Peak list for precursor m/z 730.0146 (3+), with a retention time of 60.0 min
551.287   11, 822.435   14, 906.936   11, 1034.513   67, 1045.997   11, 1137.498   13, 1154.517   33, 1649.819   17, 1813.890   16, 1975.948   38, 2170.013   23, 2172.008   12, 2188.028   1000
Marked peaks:
- y5, 551.287
- y8 +GIT, 822.435
- y10 +PD, 1034.513
- y15, 1649.819
- y16++ +Y, 906.936
- y17 +Y, 1975.948
- y18++ +D, 1045.997
- b9, 1154.517
- b9-NH3, 1137.498
- precursor, 2188.028
Likeliest peptide: PDYYEKPFNPDGITPGSYK
Posterior probability: 90%
Formula: C102H142N22O32; Calculated monoisotopic mass: 2187.0161 Da; Error: +2.7 ppm; Explained intensity: 96%; Bonds covered: 7 of 18; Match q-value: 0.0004; Peptide ends: one end was not made by the enzyme

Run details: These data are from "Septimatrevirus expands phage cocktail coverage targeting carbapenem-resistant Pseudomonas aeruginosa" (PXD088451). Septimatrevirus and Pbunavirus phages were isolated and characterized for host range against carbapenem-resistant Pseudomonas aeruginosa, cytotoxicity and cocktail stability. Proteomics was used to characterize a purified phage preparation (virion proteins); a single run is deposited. Proteins were digested with trypsin. Tandem mass spectra were obtained on timsTOF HT.